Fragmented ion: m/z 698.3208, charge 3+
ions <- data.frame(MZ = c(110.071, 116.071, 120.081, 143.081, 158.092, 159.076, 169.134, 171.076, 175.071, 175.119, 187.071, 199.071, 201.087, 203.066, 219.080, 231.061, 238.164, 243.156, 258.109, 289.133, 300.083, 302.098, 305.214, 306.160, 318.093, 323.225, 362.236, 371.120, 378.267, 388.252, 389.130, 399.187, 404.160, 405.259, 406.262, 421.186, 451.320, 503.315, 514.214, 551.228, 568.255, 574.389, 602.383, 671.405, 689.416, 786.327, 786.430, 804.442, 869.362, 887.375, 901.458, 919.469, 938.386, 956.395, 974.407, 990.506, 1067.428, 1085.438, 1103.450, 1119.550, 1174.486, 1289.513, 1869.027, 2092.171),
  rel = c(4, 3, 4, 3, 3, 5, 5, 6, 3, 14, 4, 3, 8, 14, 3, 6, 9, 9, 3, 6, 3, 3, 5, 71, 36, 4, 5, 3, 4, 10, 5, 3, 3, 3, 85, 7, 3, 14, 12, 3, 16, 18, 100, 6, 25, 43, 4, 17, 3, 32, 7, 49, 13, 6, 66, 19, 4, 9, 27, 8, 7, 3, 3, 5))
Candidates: {"[TMTpro]-TPVSDDAESTSMFDMR": "99%"}
PTMs: a TMTpro tag on the N-terminus | Molecular formula: C80[13C]7H138N20[15N]2O33S2 | Monoisotopic mass: 2091.9414 Da | Matched intensity: 89% | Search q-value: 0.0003 | Protein's organism: Rattus norvegicus | Precursor neutral mass: 2091.941 Da | Order taken from the database: S11-M12
Peaks accounted for: immonium F (120.081); y1-NH3 (158.092); int. DA-CO (159.076); int. SD-CO (175.071); y1 (175.119); int. DA (187.071); int. AE (201.087); int. SD (203.066); int. SM (219.080); int. DD (231.061); y2-NH3 (289.133); int. SDD-H2O (300.083); int. DDA (302.098); cleaved tag (305.214); y2 (306.160); int. SDD (318.093); a1 (378.267); int. SDDA (389.130); int. PVSD (399.187); y3-NH3 (404.160); b1 (406.262); y3 (421.186); b2 (503.315); int. PVSDD (514.214); y4-NH3 (551.228); y4 (568.255); a3 (574.389); b3 (602.383); b4-H2O (671.405); b4 (689.416); y6 (786.327); b5-H2O (786.430); b5 (804.442); y7-H2O (869.362); y7 (887.375); b6-H2O (901.458); b6 (919.469); y8-H2O (956.395); y8 (974.407); b7 (990.506); y9-H2O (1085.438); y9 (1103.450); b8 (1119.550); y10 (1174.486); y11 (1289.513)

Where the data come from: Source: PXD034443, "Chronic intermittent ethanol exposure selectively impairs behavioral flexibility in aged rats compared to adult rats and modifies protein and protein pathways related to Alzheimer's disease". The material is from Rattus norvegicus. The sample: material: hippocampus; time: aged (70 weeks old at start); tmt mix: ethanol gavage and water gavage rats; fraction: 13. The digestion used trypsin. The data come from Q Exactive HF.